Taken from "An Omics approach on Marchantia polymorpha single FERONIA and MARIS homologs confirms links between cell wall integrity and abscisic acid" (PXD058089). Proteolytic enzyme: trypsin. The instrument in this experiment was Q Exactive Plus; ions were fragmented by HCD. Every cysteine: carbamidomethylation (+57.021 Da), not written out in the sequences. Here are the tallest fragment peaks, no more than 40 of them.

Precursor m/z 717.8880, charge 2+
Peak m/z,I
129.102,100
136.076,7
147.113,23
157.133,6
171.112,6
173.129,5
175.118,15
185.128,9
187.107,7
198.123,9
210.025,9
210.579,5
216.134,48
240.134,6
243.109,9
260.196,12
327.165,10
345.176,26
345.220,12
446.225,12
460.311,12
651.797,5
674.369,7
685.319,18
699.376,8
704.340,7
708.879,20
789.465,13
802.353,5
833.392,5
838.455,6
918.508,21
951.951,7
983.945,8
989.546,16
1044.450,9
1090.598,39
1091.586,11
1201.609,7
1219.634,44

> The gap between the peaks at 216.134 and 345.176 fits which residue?
A gap of 129.042 fits glutamate (E), residue mass 129.043.

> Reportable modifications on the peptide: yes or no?
Nope.

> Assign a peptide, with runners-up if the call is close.
SKETAETEVSLLK
Confidence: almost certain, 99%

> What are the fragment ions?
129.102,y1-H2O
216.134,b2
1219.634,y11
1090.598,y10
345.176,b3
147.113,y1
918.508,y8
708.879,parent-H2O++
989.546,y9
789.465,y7
446.225,b4
260.196,y2
460.311,y4
327.165,b3-H2O
198.123,b2-H2O
674.369,y12++
187.107,internal-VS

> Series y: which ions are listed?
y1, y2, y4, y7, y8, y9, y10, y11 and y12.

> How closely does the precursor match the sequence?
The theoretical m/z is 717.8879, which gives an error of +0.1 ppm.

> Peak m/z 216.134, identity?
Ion: b2. m/z: 216.134. Corresponds to the first 2 residues (SK), charge 1+.

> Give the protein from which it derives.
Uncharacterized protein (AXG93_903s1110, A0A176VZB9), residues 1225 to 1237.